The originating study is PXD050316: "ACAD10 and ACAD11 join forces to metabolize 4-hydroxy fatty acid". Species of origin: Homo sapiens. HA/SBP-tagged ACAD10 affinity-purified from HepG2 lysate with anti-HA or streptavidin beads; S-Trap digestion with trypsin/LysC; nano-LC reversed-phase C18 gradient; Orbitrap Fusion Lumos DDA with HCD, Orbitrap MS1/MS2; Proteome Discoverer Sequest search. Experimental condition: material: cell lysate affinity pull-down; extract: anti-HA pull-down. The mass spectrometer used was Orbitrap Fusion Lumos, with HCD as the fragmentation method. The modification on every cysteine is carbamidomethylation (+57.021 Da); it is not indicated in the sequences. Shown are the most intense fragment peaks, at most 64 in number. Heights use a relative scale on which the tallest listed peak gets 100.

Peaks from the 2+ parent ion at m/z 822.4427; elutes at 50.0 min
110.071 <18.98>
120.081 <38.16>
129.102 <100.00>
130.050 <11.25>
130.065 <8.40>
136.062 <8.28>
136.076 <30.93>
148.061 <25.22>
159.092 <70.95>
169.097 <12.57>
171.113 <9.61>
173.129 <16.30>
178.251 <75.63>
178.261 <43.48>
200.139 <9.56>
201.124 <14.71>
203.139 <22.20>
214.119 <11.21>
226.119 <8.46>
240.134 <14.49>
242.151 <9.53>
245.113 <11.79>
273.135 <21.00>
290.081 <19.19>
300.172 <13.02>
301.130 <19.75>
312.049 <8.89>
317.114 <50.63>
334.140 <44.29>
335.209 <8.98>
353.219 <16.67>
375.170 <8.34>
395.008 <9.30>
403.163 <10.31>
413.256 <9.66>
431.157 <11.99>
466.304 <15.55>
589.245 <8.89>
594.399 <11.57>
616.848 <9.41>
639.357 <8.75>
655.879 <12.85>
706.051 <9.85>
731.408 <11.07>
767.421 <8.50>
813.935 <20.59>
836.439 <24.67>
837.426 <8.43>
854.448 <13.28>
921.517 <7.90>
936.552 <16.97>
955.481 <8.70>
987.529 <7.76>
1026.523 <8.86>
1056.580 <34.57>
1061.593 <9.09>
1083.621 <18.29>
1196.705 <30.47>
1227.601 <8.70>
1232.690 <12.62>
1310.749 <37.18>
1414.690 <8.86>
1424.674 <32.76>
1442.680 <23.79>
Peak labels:
y1+ +E 148.061
y2+ +W 334.140
b2+ +(-17.03)-QK 240.134
b3+ +L 353.219
b4+ +L 466.304
b5+ +K 594.399
b8+ +QVD 936.552
b9+ +F 1083.621
b10+ +L 1196.705
b11+ +N 1310.749
b11++ 655.879
y1-H2O+ 130.050
y3-NH3+ 431.157
b3-H2O+ 335.209
parent-NH3++ 813.935
Imm-F 120.081
Imm-W 159.092
Ranking:
#1 (-17.03)-QKLLKQVDFLNWE	very high, 99%
PTMs: cyclisation to pyroglutamate on the N-terminus
Elemental formula: C78H118N18O21
Calculated mass: 1642.8719 Da
Matched intensity: 32%
Backbone bonds with an ion: 9 of 12
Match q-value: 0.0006
Observed mass: 1642.871 Da